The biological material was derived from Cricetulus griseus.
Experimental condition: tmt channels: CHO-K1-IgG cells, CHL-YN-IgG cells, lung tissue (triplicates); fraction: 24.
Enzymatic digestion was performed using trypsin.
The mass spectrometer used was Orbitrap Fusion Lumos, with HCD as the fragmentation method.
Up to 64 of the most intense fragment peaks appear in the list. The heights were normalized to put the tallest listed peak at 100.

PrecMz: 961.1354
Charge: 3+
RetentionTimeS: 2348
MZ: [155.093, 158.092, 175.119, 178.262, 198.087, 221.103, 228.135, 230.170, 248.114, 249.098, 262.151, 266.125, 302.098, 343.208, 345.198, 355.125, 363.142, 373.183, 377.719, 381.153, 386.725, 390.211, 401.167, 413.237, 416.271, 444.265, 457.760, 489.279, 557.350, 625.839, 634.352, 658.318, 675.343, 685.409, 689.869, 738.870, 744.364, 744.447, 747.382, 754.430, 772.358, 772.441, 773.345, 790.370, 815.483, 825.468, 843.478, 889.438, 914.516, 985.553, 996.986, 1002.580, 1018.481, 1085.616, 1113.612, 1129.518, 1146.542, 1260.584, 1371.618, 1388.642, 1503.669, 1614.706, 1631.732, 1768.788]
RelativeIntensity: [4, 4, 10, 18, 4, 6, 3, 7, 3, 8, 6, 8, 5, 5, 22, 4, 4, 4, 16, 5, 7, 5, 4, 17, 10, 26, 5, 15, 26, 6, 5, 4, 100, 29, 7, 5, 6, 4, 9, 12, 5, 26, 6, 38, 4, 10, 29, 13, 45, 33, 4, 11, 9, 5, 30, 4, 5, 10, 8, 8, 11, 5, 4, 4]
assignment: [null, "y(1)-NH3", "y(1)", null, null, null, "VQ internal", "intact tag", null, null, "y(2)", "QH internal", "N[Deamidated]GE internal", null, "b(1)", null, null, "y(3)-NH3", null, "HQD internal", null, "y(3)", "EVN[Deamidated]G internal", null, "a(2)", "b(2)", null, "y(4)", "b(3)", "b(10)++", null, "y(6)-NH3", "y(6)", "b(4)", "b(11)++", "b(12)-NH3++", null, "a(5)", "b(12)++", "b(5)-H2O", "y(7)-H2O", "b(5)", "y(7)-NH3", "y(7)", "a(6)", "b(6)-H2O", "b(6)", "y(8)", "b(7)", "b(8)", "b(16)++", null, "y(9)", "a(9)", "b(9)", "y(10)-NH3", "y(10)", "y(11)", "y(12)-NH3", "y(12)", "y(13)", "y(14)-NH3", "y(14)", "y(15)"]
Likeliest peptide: [TMT6plex]-DVLQSAAAQHQDQNQEVN[Deamidated]GEVQSR
Assignment confidence: 99%
Molecular formula: C114[13C]4H190N37[15N]O46; Calculated mass: 2880.3801 Da; Cleavages seen: 22 of 23; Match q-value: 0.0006; Stretches of unproven order: G19-E20